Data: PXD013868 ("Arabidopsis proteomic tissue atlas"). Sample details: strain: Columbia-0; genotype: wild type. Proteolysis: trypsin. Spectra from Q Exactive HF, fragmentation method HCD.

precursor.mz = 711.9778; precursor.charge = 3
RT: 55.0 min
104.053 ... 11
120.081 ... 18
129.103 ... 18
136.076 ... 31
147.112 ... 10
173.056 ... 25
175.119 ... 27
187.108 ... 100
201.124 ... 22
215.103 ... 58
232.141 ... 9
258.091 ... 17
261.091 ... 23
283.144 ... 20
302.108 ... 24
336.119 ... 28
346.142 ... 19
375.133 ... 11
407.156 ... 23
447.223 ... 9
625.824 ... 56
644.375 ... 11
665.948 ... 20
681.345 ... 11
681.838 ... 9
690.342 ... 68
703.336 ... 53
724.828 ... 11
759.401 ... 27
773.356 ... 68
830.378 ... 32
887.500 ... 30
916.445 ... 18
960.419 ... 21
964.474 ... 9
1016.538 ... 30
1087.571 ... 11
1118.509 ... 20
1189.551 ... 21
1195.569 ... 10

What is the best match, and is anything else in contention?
{"DVMENPC(cam)VASDGYTYEKR": "confident, 99%"}

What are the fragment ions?
imm M at 104.053; imm Y at 136.076; int DG at 173.056; y1+ at 175.119; a2+ at 187.108; b2+ at 215.103; int PC(cam) at 258.091; int ME at 261.091; int DGY at 336.119; b3+ at 346.142; int MEN at 375.133; y12++ at 724.828; y13++ at 773.356; y14++ at 830.378; y16++ at 960.419; y9+ at 1118.509; y10+ at 1189.551

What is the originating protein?
U-box domain-containing protein 51 (PUB51, Q9FKG5), residues 736 to 753 (shared; other genes: 2).

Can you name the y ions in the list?
y1, y9, y10, y12, y13, y14 and y16.

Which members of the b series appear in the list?
b2 and b3.

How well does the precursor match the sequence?
Against the calculated m/z of 711.9787, the error is -1.3 ppm.